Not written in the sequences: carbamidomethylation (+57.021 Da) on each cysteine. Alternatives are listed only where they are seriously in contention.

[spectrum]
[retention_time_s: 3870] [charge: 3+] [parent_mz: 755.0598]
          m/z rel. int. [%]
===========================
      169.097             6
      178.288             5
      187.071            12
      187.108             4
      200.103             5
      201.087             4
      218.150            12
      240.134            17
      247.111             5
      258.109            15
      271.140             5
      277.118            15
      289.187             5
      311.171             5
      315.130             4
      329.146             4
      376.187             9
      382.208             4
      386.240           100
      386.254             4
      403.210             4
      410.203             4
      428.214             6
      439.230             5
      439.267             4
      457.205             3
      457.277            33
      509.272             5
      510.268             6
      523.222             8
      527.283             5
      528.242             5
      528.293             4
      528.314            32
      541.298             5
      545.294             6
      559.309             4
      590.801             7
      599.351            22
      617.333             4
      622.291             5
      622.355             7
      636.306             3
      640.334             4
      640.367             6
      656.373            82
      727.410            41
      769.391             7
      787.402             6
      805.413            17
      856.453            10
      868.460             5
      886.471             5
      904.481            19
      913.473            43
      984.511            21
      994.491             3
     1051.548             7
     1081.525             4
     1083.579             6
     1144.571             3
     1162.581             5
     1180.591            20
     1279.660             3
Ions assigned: 169.097 is b2-H2O; 187.071 is internal GE; 187.108 is b2; 200.103 is internal AGA; 201.087 is internal EA; 218.150 is y2; 240.134 is internal AAP; 247.111 is internal M[Oxidation]V; 258.109 is internal AGE; 271.140 is internal AGAA; 277.118 is internal FE; 289.187 is y3; 311.171 is internal AAAP; 315.130 is internal GEAG; 329.146 is internal AGEA; 376.187 is internal VFE; 386.240 is y4; 457.277 is y5; 523.222 is internal M[Oxidation]VFE; 527.283 is b6-H2O; 528.314 is y6; 545.294 is b6; 599.351 is y7; 640.367 is b7-H2O; 656.373 is y8; 727.410 is y9; 787.402 is b8-H2O; 805.413 is b8; 856.453 is y10; 886.471 is b9-H2O; 904.481 is b9; 913.473 is y11; 984.511 is y12; 1051.548 is b10; 1083.579 is y13; 1162.581 is b11-H2O; 1180.591 is b11; 1279.660 is b12
Possible identities:
#1 VSTGSLIM[Oxidation]VFEVAGEAGAAAPAAK: 99%
Mods: oxidation on M8
Elemental formula: C99H163N25O33S
Monoisotopic mass: 2262.1566 Da
Error: +0.4 ppm
Matched intensity: 84%
Bond coverage: 17 of 23
Observed mass: 2262.158 Da
Residues the ladder does not order: V1-S2, T3-L6, I7-M8, A23-K24

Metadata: Origin (species): Escherichia coli. Conditions of this sample: run type: fraction series; strain: K12; material: affinity pull-down eluate from cell lysate; genotype: SPA-tagged yacL; treatment: anti-FLAG pull-down, bait YacL; extract: sulfo-SDA crosslinked tryptic peptides, peptide size exclusion fraction; fraction: SEC fraction 07. Digestion: trypsin. The experiment used Orbitrap Fusion Lumos as its mass spectrometer.